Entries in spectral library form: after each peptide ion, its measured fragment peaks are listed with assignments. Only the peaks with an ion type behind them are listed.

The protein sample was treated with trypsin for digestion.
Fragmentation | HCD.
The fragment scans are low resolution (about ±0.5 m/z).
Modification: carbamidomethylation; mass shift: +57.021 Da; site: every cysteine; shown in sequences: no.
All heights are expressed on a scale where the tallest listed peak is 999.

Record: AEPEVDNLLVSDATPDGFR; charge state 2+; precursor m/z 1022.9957
175.18 148 y1+
201.02 138 b2+
270.08 110 a3+
298.10 164 b3+
379.14 469 y3+
427.33 71 b4+
591.23 200 y5+
623.23 162 b6-H2O+
641.12 73 b6+
692.28 163 y6+
738.27 121 b7-NH3+
763.45 467 y7+
764.40 182 y7+ isotope
851.37 152 b8-NH3+
878.40 167 y8+
879.32 116 y8+ isotope
964.48 100 b9-NH3+
965.43 999 y9+
966.29 129 y9+ isotope
1046.45 88 y10-H2O+
1064.44 586 y10+
1065.49 159 y10+ isotope
1177.56 761 y11+
1178.55 191 y11+ isotope
1290.75 111 y12+
1404.67 92 y13+
1519.73 204 y14+
1520.77 131 y14+ isotope
Posterior probability: 99%

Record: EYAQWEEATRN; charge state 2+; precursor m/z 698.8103
135.99 335 immonium Y
159.03 119 immonium W
265.05 999 a2+
272.15 70 y2-NH3+
275.05 213 b2-H2O+
289.26 73 y2+
293.09 309 b2+
346.09 225 b3-H2O+
364.13 117 b3+
373.13 130 y3-NH3+
461.17 321 y4+
572.20 53 y5-H2O+
590.27 397 y5+
661.26 47 b5-NH3+
701.30 98 y6-H2O+
719.36 601 y6+
888.39 137 y7-NH3+
905.44 680 y7+
1033.37 67 y8+
1087.45 99 y9-NH3+
1104.50 162 y9+
Posterior probability: 99%

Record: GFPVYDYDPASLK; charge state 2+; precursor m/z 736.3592
129.07 138 y1-H2O+
136.06 88 immonium Y
147.12 142 y1+
177.11 999 a2+
260.14 56 y2+
274.11 107 a3+
284.20 38 b3-H2O+
285.11 116 b3-NH3+
302.10 127 b3+
347.14 140 y3+
418.24 71 y4+
515.30 961 y5+
516.24 227 y5+ isotope
630.29 101 y6+
679.27 41 b6+
793.42 189 y7+
794.28 51 y7+ isotope
908.44 287 y8+
909.43 60 y8+ isotope
957.43 79 b8+
1071.52 443 y9+
1072.51 117 y9+ isotope
1170.56 228 y10+
1267.66 139 y11+
1268.70 35 y11+ isotope
Posterior probability: 99%

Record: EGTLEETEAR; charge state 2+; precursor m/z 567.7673
158.13 56 y1-NH3+
159.08 145 a2+
169.07 278 b2-H2O+
175.10 395 y1+
187.09 446 b2+
229.11 156 y2-NH3+
246.08 621 y2+
270.12 297 b3-H2O+
288.04 157 b3+
358.18 67 y3-NH3+
375.14 153 y3+
383.23 72 b4-H2O+
476.13 391 y4+
605.24 665 y5+
716.38 264 y6-H2O+
734.32 999 y6+
847.35 205 y7+
Posterior probability: 99%